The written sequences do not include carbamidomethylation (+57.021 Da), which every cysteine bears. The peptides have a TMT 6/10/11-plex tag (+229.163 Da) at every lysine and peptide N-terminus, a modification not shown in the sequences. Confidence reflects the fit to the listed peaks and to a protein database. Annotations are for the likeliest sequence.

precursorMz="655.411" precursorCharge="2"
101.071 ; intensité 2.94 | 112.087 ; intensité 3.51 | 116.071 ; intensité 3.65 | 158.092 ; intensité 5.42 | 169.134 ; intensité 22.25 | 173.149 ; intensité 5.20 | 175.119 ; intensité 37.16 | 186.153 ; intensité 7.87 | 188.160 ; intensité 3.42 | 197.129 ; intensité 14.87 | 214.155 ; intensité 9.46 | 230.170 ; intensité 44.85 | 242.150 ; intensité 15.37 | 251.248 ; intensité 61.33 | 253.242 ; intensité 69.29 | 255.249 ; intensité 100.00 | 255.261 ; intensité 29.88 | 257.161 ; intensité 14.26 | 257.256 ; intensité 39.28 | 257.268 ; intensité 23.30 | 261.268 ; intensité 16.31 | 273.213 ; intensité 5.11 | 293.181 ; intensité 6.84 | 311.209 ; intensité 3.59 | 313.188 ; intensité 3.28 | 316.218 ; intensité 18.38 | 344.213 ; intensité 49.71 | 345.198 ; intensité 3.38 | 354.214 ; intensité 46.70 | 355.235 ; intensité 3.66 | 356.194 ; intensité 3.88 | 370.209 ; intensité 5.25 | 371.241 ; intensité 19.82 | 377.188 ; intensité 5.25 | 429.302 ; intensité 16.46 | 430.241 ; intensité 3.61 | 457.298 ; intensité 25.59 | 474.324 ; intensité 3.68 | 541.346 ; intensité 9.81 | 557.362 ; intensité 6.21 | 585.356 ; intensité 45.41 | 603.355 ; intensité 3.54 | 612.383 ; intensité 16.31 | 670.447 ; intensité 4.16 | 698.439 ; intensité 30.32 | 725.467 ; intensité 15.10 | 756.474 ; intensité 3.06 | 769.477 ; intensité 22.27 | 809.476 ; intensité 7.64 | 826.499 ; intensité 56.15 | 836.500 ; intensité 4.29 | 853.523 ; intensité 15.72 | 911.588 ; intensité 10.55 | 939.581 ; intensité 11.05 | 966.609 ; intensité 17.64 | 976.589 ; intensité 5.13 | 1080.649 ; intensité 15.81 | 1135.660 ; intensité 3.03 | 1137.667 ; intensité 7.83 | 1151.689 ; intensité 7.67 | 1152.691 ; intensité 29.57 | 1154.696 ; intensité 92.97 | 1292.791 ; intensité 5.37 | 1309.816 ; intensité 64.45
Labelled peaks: Imm-Q = 101.071, Imm-R-NH3 = 112.087, y1-NH3 = 158.092, y1 = 175.119, intact tag = 230.170, internal LAG = 242.150, y2-NH3 = 257.161, internal QLA = 313.188, a1 = 316.218, b1 = 344.213, y3-NH3 = 354.214, internal IQL = 355.235, internal QLAG = 370.209, y3 = 371.241, a2 = 429.302, b2 = 457.298, y5 = 541.346, a3 = 557.362, b3 = 585.356, y6 = 612.383, a4 = 670.447, b4 = 698.439, y7 = 725.467, b5 = 769.477, b6-NH3 = 809.476, b6 = 826.499, y8-NH3 = 836.500, y8 = 853.523, a7 = 911.588, b7 = 939.581, y9 = 966.609, parent = 1309.816
Assignment: NIQLAGLPVR
ID confidence: 99%
Next best: none close
Calculated mass: 1308.8081 Da | Explained intensity: 51% | Backbone bonds with an ion: 8 of 9 | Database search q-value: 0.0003 | Measured neutral mass: 1308.807 Da | Residues whose order the peaks leave open: P8-V9

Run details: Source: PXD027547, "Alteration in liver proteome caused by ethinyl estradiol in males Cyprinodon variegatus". The sample was prepared from Cyprinodon variegatus. Sample details: run type: fraction series; material: liver; sex: male; TMT mix: 5 ethinyl estradiol 100 ng/L pools and 5 solvent control (DMSO) pools; time: 7 days exposure. Proteins were digested with trypsin. The instrument used was LTQ Orbitrap Elite.